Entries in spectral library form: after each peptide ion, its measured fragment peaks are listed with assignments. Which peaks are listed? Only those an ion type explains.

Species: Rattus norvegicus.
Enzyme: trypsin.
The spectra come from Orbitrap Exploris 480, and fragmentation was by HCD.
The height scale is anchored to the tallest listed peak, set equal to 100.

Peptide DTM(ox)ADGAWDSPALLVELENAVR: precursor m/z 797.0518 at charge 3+
```text
169.10, 12 "PA internal"
435.16, 14 "b4"
459.27, 33 "y4"
588.31, 43 "y5"
614.24, 10 "b7-CH4SO"
660.23, 11 "b7-H2O"
678.24, 20 "b7"
701.39, 50 "y6"
830.44, 88 "y7"
929.51, 100 "y8"
1042.58, 46 "y9"
1048.37, 13 "b10-H2O"
1066.38, 19 "b10"
1155.67, 12 "y10"
1234.47, 11 "b12"
1323.77, 12 "y12"
```
Certainty: 0.99